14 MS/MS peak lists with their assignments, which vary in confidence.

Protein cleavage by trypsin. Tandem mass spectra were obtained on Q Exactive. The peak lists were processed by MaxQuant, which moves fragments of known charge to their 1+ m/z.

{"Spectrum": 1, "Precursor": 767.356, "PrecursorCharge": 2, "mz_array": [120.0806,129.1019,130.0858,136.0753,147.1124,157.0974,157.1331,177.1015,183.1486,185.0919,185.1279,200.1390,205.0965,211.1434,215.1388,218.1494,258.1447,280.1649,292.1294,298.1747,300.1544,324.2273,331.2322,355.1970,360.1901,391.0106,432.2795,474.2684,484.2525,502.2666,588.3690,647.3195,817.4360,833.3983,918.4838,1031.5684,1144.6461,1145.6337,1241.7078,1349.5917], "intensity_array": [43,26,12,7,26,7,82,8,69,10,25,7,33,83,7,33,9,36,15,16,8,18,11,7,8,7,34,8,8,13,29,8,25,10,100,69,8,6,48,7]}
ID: unidentified

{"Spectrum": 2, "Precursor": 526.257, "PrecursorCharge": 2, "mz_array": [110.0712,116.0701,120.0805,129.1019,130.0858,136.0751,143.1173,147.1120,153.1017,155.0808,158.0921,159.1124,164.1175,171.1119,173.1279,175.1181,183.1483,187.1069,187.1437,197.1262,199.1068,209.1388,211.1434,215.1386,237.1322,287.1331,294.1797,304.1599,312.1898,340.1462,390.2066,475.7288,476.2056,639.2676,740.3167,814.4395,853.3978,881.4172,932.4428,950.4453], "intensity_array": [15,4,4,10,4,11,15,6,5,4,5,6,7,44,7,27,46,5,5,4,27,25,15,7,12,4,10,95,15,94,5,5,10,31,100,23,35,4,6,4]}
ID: unknown

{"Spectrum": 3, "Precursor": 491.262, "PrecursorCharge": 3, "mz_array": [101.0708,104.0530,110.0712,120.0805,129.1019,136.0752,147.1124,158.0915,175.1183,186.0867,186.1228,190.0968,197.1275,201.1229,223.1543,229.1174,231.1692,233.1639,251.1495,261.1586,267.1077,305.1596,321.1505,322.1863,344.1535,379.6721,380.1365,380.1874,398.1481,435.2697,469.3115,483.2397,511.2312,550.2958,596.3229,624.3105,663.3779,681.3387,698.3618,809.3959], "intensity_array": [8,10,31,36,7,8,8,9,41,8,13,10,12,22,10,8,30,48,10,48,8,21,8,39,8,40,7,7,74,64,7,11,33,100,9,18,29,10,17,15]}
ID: not identified

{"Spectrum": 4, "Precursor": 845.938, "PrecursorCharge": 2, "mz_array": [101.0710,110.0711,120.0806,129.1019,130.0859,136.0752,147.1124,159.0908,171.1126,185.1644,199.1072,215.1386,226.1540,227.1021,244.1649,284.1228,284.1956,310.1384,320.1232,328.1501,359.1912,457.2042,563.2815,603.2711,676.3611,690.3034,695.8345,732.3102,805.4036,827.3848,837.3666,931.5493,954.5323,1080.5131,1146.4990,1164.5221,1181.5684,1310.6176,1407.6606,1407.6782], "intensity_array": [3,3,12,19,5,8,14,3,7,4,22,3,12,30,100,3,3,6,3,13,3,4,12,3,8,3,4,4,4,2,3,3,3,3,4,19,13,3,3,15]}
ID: no reliable match

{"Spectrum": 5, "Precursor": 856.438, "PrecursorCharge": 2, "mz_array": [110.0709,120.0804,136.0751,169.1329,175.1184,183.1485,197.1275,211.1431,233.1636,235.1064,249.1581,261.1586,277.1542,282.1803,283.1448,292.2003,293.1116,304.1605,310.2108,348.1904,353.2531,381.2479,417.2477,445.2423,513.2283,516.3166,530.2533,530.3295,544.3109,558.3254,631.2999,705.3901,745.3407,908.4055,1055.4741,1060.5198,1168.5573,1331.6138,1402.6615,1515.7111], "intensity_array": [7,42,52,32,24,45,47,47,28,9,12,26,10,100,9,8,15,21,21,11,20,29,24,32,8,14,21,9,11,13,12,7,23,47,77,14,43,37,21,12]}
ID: no confident match

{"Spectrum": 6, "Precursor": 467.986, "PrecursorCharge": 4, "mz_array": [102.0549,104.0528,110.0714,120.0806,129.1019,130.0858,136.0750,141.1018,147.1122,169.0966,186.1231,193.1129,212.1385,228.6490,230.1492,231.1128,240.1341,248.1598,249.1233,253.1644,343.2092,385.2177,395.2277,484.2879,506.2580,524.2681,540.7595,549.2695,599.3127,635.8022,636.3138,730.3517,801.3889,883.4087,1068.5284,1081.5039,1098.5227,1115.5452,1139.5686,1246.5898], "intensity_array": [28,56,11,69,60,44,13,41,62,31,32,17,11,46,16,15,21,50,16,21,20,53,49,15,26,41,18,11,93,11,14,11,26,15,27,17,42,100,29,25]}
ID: IRDVDMAK[Carbamidomethyl]EMVEFTK
Confidence: 0.70
Runners-up: something else [0.30]
What each peak is:
mz,ion
102.0549,E immonium
104.0528,M immonium
120.0806,F immonium
129.1019,y1-H2O
130.0858,y1-NH3
147.1122,y1
193.1129,b3^2+
230.1492,y2-H2O
231.1128,int(MV)
248.1598,y2
249.1233,int(FT)
253.1644,b2-NH3
385.2177,b3
395.2277,y3
484.2879,b4
506.2580,y4-H2O
524.2681,y4
549.2695,b9-H2O^2+
599.3127,b5
635.8022,y10^2+
730.3517,b6
801.3889,b7
883.4087,y7
1068.5284,y8
1098.5227,b9-NH3
1115.5452,b9
1139.5686,y9
1246.5898,b10

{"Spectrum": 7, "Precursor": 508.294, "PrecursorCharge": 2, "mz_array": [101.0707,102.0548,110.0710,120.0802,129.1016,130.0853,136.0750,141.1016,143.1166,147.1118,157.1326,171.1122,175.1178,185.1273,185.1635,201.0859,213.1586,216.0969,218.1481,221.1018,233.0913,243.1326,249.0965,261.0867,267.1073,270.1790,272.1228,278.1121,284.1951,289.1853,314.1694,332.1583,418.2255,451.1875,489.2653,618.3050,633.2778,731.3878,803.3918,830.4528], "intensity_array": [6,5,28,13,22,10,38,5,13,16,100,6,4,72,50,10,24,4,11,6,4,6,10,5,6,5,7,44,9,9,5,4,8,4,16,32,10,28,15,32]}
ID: AIVLEAEAAK with an M+1 precursor
Confidence: 0.90
Molecular formula: C45H79N11O15; Matched intensity: 67%
What each peak is:
mz,ion
102.0548,E immonium
129.1016,y1-H2O
130.0853,y1-NH3
147.1118,y1
157.1326,a2
185.1273,b2
185.1635,int(IV-CO)
201.0859,int(EA)
213.1586,int(IV)
218.1481,y2
243.1326,int(LE)
272.1228,int(AEA)
284.1951,b3
289.1853,y3
314.1694,int(LEA)
418.2255,y4
489.2653,y5
618.3050,y6
731.3878,y7
830.4528,y8

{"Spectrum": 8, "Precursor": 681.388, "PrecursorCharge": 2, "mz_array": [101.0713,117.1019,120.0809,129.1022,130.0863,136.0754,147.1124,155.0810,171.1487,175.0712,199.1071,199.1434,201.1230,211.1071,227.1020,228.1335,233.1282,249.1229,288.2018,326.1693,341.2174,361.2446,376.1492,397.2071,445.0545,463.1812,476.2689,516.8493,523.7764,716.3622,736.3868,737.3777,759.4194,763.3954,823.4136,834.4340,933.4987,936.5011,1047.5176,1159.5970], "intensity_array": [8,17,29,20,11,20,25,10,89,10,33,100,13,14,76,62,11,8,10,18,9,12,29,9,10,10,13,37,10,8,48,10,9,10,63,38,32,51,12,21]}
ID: unidentified

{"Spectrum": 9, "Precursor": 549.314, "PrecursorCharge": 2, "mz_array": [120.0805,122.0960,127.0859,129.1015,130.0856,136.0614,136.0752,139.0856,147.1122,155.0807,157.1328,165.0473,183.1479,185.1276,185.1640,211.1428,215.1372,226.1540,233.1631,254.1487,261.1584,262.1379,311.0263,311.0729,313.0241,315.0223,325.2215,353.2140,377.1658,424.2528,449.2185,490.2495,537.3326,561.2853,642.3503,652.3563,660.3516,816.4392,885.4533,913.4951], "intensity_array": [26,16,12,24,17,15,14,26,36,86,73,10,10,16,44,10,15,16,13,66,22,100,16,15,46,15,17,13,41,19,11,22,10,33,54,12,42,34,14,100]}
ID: ALPGVVALN[Deamidated]DK
Confidence: 0.99
Molecular formula: C49H84N12O16; Matched intensity: 69%
What each peak is:
mz,ion
127.0859,int(PG-CO)
129.1015,y1-H2O
130.0856,y1-NH3
147.1122,y1
155.0807,int(PG)
157.1328,a2
183.1479,int(LP-CO)
185.1276,b2
211.1428,int(LP)
254.1487,int(PGV)
262.1379,y2
353.2140,int(PGVV)
377.1658,y3
424.2528,int(PGVVA)
490.2495,y4
537.3326,b6
561.2853,y5
642.3503,y6-H2O
660.3516,y6
816.4392,y8
913.4951,y9

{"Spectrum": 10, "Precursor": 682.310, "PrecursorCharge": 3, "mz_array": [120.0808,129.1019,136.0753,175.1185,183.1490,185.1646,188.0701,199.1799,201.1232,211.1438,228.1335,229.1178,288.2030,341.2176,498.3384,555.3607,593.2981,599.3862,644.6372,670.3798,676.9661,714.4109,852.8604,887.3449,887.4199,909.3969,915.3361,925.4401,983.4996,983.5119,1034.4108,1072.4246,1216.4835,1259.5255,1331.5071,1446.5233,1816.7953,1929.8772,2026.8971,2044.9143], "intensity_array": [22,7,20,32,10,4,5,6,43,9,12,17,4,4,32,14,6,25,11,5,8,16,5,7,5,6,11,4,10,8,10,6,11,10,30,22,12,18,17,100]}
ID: DLLNEYEFPGDDTPIIR plus a calcium ion in place of two protons (+37.947 Da), site not determined
Confidence: 0.90
What each peak is:
mz,ion
120.0808,F immonium
136.0753,Y immonium
175.1185,y1
183.1490,int(PI-CO)
201.1232,a2
211.1438,int(PI)
228.1335,int(LN)
229.1178,b2
288.2030,y2
341.2176,int(LLN)
498.3384,y4
599.3862,y5
714.4109,y6
887.3449,a7
915.3361,b7
983.5119,y9
1216.4835,b10
1331.5071,b11
1446.5233,b12
1816.7953,y15
1929.8772,y16
2044.9143,prec

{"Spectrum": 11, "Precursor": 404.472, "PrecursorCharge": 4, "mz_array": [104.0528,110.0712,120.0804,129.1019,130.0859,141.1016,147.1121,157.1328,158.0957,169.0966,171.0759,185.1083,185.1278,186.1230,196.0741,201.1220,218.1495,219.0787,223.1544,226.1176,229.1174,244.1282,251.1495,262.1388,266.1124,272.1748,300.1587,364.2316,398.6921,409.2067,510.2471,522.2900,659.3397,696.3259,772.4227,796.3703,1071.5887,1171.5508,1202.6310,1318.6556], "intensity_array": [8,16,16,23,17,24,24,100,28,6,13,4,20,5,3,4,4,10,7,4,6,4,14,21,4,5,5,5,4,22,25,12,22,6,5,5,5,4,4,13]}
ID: LAIDMNK[Carbamidomethyl]IHIFDK
Confidence: 0.70
Runners-up: something else [0.30]
What each peak is:
mz,ion
104.0528,M immonium
110.0712,H immonium
120.0804,F immonium
129.1019,y1-H2O
130.0859,y1-NH3
147.1121,y1
157.1328,a2
185.1278,b2
201.1220,int(ID-CO)
223.1544,int(IH-CO)
229.1174,int(ID)
244.1282,y2-H2O
251.1495,int(IH)
262.1388,y2
364.2316,int(IHI)
409.2067,y3
522.2900,y4
1071.5887,y8
1202.6310,y9

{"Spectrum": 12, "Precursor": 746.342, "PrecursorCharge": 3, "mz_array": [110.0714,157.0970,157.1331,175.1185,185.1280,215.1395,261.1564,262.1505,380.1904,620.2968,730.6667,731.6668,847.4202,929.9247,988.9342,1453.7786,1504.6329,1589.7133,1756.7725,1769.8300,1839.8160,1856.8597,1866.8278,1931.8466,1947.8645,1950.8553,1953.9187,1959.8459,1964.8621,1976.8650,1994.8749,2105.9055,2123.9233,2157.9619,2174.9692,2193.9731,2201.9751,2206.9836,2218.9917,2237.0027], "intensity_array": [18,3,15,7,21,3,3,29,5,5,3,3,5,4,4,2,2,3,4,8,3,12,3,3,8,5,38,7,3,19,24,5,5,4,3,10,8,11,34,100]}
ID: LEHTVNNLGASSENLSAAESR plus a calcium ion in place of two protons (+37.947 Da), site not determined
Confidence: 0.40
Runners-up: something else [0.60]
What each peak is:
mz,ion
110.0714,H immonium
175.1185,y1
215.1395,a2
262.1505,y2
380.1904,b3
620.2968,y6
847.4202,y8
988.9342,y19-H2O^2+
1504.6329,b14
1756.7725,y17
1839.8160,y18-H2O
1976.8650,y19-H2O
1994.8749,y19
2105.9055,y20-H2O
2123.9233,y20
2237.0027,prec

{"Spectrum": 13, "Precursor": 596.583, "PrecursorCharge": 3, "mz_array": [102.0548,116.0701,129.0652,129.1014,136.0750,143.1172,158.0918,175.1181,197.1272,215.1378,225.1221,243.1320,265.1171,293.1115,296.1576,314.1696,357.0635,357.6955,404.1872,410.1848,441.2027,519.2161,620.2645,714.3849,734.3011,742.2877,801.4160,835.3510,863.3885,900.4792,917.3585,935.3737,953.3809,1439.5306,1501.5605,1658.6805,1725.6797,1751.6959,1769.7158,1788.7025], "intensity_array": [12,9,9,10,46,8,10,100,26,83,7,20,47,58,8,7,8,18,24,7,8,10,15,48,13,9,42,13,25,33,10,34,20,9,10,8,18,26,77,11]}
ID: ELAVQSATDTNTDNDR with a calcium ion in place of two protons (+37.947 Da); the site is not settled
Confidence: 0.90
What each peak is:
mz,ion
102.0548,a1
158.0918,y1-NH3
175.1181,y1
215.1378,a2
225.1221,b2-H2O
243.1320,b2
296.1576,b3-H2O
314.1696,b3
404.1872,y3
519.2161,y4
620.2645,y5
734.3011,y6
835.3510,y7
935.3737,b9-H2O
953.3809,b9
1658.6805,y15

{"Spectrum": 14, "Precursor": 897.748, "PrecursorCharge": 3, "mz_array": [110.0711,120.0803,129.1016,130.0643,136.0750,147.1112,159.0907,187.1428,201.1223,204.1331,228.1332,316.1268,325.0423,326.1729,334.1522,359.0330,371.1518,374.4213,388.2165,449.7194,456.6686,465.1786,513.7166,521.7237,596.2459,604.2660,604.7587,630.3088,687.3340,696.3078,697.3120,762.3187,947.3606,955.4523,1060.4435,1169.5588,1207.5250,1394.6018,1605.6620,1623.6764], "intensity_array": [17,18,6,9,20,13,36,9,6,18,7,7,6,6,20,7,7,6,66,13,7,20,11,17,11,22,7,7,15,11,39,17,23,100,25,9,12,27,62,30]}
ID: NN[Deamidated]GGGHANHSLFWETIGPNGGGQPSGK
Confidence: 0.60
Runners-up: N[Deamidated]NGGGHANHSLFWETIGPNGGGQPSGK [0.20]; NNGGGHAN[Deamidated]HSLFWETIGPNGGGQPSGK [0.05]
These differ only in where the modification sits.
What each peak is (best match):
mz,ion
110.0711,H immonium
120.0803,F immonium
129.1016,y1-H2O
147.1112,y1
159.0907,W immonium
201.1223,int(SL)
204.1331,y2
316.1268,int(WE)
334.1522,int(FW)
388.2165,y4
449.7194,y10^2+
465.1786,b10-H2O^2+
521.7237,b11-H2O^2+
604.2660,b12^2+
630.3088,y7
687.3340,y8
697.3120,b13^2+
947.3606,b10
955.4523,y11
1060.4435,b11
1207.5250,b12
1605.6620,b15-H2O
1623.6764,b15